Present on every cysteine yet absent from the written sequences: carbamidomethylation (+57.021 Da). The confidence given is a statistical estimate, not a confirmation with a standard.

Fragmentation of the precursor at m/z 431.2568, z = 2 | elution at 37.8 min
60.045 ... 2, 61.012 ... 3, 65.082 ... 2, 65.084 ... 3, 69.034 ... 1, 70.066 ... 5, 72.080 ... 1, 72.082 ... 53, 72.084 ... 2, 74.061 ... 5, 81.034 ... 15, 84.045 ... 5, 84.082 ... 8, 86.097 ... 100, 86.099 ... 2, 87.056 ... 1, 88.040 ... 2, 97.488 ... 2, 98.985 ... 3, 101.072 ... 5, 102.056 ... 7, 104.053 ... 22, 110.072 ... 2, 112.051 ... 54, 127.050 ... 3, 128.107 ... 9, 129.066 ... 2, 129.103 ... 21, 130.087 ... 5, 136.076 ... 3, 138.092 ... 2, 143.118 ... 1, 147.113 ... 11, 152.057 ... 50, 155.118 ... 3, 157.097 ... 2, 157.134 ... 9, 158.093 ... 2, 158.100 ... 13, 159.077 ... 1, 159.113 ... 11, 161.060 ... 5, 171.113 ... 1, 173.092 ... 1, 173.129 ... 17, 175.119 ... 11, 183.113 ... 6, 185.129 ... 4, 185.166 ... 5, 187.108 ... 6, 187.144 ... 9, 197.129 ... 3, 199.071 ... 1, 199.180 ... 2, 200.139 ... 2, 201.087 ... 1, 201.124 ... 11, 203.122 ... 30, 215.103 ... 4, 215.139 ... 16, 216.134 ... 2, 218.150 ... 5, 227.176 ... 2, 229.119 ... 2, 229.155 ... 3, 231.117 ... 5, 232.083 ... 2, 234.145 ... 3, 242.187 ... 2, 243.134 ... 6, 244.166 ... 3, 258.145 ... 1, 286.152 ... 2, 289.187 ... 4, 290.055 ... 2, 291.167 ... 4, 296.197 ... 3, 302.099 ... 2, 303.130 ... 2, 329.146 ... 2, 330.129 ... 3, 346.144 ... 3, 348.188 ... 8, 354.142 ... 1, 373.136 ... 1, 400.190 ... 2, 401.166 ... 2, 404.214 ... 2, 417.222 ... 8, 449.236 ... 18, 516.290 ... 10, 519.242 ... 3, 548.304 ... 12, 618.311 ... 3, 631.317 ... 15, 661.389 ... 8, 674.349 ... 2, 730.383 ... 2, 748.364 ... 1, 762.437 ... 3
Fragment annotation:
* 147.113 = y1
* 234.145 = y2
* 291.167 = y3
* 348.188 = y4
* 449.236 = y5
* 548.304 = y6
* 661.389 = y7
* 762.437 = y8
* 201.124 = b2
* 129.103 = y1-H2O
* 130.087 = y1-NH3
* 216.134 = y2-H2O
* 183.113 = b2-H2O
* 296.197 = b3-H2O
* 173.129 = a2
* 258.145 = internal VTG
* 303.130 = internal TGGS
* 60.045 = immonium S
* 72.082 = immonium V
* 74.061 = immonium T
* 84.082 = immonium K-NH3
* 86.097 = immonium L/I
Peptide: VTIVTGGSK, probability 0.99
Mods: none
Molecular formula: C37H68N10O13
Calculated monoisotopic mass: 860.4967 Da
Precursor error: +2.7 ppm
Matched intensity: 40%
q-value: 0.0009
Neutral mass: 860.499 Da

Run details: The peptides come from proteins digested with trypsin. Spectra were acquired by HCD fragmentation; the instrument was Q Exactive.